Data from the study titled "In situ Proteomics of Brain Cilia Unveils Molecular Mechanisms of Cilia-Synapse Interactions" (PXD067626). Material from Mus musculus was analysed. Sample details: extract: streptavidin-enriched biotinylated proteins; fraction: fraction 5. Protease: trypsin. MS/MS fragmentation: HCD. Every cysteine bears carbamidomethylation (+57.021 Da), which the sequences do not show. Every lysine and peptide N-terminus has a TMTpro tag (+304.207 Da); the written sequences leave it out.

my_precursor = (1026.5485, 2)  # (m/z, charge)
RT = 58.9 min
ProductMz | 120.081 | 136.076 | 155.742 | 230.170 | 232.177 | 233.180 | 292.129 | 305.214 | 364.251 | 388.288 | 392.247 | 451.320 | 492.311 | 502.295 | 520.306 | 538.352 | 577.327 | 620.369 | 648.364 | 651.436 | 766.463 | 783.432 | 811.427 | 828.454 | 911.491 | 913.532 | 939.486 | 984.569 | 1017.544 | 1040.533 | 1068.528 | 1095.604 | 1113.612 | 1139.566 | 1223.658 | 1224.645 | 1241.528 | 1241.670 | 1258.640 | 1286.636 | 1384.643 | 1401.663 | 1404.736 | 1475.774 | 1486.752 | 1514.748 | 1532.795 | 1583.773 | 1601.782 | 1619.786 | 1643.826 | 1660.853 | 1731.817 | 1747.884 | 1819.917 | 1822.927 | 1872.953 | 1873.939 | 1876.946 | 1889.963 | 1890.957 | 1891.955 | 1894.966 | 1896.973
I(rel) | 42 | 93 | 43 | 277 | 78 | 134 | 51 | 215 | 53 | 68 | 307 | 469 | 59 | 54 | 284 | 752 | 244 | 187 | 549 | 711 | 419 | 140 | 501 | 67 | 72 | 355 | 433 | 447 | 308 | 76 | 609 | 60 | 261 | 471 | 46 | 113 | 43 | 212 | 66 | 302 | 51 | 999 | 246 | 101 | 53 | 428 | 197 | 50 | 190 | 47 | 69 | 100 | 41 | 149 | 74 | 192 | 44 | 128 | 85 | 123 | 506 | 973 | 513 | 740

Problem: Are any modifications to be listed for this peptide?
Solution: No modifications to list.

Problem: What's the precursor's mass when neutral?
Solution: 2051.082 Da. Working: subtract the proton mass 1.00728 from the m/z, then multiply by 2.

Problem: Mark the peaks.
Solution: 1401.663 [b10] | 538.352 [y2] | 651.436 [y3] | 1068.528 [b7] | 648.364 [b4] | 811.427 [b5] | 1139.566 [b8] | 451.320 [y1] | 984.569 [y6] | 939.486 [b6] | 1514.748 [b11] | 766.463 [y4] | 913.532 [y5] | 1017.544 [precursor-H2O++] | 392.247 [b1] | 1286.636 [b9] | 520.306 [b2] | 1113.612 [y7] | 1404.736 [y9] | 577.327 [b3] | 305.214 [intact tag] | 1241.670 [y8] | 1532.795 [y11] | 1601.782 [b12] | 620.369 [a4] | 783.432 [a5] | 1224.645 [y8-NH3] | 1475.774 [y10] | 1660.853 [y12] | 136.076 [Y immonium] | 1040.533 [a7] | 911.491 [a6] | 1643.826 [y12-NH3] | 1258.640 [a9] | 1095.604 [y7-H2O] | 492.311 [a2] | 502.295 [b2-H2O] | 1486.752 [a11] | 364.251 [a1] | 292.129 [internal-YQ] | 1384.643 [b10-NH3] | 1583.773 [b12-H2O] | 1223.658 [y8-H2O] | 120.081 [F immonium]

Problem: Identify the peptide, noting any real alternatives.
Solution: SQGAYQEAFDISK, probability 0.99

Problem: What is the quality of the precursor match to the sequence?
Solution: A theoretical m/z of 1026.5483 puts the error at +0.2 ppm.

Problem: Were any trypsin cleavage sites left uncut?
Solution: No missed sites.